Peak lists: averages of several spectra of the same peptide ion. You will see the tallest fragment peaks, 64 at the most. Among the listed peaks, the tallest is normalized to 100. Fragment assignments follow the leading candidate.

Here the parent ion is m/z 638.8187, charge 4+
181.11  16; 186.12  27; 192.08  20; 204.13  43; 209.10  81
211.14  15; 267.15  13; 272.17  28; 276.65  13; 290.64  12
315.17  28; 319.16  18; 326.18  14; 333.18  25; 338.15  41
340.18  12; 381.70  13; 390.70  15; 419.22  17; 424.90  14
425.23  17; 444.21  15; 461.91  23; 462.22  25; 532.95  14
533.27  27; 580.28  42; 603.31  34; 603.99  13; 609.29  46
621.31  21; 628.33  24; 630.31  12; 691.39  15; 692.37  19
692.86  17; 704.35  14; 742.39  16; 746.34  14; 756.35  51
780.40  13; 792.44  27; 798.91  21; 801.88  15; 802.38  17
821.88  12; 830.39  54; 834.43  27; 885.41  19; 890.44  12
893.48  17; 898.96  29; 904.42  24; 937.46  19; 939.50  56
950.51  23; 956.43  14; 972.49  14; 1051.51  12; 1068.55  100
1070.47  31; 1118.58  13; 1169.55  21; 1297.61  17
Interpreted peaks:
y14(2+) 830.39
y6 756.35
y5 609.29
y2 204.13
b5 580.28
y9 1070.47
b16(2+) 898.96
b3 315.17
b2 186.12
b15(2+) 834.43
y4 462.22
y3 333.18
b11(2+) 628.33
b12(3+) 461.91
b14(2+) 798.91
y10 1169.55
y16(2+) 937.46
y7 885.41
y11 1297.61
b8 893.48
b11(3+) 419.22
y4-H2O 444.21
int(IP) 211.14
b7(2+) 390.70
y8 956.43
b14(3+) 532.95
int(PAH[Carbamidomethyl]QVN) 704.35
y12(2+) 746.34
b17(2+) 972.49
b7-H2O(2+) 381.70
b7 780.40
b5(2+) 290.64
y14-NH3(2+) 821.88
b6(2+) 340.18
b16-NH3(2+) 890.44
Possible peptides:
* GKEQHVTIPAH[Carbamidomethyl]QVNAEFFEEGK, very high
Chemical formula: C113H170N32O36 | Backbone bonds with an ion: 17 of 21

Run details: The biological source of the sample is Escherichia coli. These are HCD spectra.